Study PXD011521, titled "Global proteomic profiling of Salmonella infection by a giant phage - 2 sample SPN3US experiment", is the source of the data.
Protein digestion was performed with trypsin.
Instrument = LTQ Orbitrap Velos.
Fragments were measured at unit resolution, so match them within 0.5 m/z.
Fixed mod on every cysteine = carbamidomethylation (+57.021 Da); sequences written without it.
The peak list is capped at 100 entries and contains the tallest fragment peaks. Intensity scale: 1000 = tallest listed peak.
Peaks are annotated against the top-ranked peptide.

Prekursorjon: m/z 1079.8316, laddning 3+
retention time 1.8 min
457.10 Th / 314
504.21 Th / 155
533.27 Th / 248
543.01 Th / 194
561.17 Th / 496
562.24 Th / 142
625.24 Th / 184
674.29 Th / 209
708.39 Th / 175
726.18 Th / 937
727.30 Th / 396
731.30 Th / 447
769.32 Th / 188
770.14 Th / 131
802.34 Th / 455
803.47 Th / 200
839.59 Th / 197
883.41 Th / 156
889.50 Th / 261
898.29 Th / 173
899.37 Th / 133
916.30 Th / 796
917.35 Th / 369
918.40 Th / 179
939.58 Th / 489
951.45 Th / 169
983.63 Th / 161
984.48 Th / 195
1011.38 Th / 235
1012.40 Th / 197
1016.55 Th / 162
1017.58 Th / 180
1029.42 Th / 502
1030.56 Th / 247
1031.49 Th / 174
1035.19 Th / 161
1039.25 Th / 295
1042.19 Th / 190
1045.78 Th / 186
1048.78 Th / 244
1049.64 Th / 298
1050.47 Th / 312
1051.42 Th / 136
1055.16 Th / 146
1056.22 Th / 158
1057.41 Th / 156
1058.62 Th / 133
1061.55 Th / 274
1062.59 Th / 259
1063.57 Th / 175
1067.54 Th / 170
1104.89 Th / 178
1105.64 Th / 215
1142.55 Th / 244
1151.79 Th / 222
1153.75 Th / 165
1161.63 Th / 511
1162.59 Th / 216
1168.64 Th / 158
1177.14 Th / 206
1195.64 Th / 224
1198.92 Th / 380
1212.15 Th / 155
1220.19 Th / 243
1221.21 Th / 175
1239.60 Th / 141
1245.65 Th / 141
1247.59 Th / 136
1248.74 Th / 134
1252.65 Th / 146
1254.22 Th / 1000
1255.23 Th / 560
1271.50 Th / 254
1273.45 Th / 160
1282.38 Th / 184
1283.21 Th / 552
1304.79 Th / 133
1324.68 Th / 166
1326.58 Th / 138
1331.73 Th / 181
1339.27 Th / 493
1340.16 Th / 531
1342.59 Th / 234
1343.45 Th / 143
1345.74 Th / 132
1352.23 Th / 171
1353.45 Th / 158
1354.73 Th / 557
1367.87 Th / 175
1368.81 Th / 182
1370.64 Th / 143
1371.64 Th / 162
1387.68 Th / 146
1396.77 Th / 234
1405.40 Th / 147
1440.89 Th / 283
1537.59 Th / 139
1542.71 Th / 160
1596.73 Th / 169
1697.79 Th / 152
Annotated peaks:
mz,ion
504.21,y5
561.17,y6 +G
674.29,y7 +L
731.30,y8 +G
802.34,y9 +A
916.30,y10 +N
1029.42,y11 +L
1142.55,y12 +L
1271.50,y13 +E
1342.59,y14 +A
1542.71,y16 +SL
457.10,b5
625.24,b7 +PA
726.18,b8 +T
951.45,b10 +PQ
1050.47,b11 +V
1537.59,b16
1161.63,b24^2
1254.22,b26^2 +NA
1339.27,b28^2 +GL
1367.87,b29^2 +G
898.29,y10-H2O
1011.38,y11-H2O
939.58,b20-H2O^2
1596.73,y17-NH3 or a17
562.24,y6 iso1
727.30,b8 iso1
803.47,y9 iso1
917.35,y10 iso1
1030.56,y11 iso1
1051.42,b11 iso1
1343.45,y14 iso1
Proposed sequence: AAGEQPATPQVTAEDASASLAELLNAGLGGSDN[Ammonia-loss]E, 0.65